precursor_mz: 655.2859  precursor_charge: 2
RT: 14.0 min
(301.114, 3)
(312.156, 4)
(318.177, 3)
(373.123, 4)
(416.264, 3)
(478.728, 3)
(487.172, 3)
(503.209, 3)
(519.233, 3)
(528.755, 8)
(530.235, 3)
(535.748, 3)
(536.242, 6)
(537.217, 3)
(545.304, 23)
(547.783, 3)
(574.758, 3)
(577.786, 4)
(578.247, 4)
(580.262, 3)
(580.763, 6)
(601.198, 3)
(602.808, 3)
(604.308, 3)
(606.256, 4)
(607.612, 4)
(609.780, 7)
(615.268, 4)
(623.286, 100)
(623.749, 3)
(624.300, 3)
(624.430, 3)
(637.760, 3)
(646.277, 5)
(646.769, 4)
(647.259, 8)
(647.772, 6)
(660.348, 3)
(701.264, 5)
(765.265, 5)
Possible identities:
#1 (cam)-C(cam)REM(ox)DEQIR (confidence 0.30)
Observed mass: 1308.557 Da
Matched peaks: 623.29 (parent-CH4SO++); 545.30 (y4); 701.26 (b5-CH4SO); 646.28 (parent-H2O++); 765.27 (b5); 646.77 (parent-NH3++); 416.26 (y3); 503.21 (b3)

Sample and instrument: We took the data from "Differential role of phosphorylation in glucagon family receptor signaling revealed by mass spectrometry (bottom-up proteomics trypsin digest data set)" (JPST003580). Taxon: Homo sapiens. Conditions of this sample: strain: FreeStyle 293-F; material: cells; treatment: glucagon (1-29); dose: 1 µM; time: 10 min. Digestion: trypsin.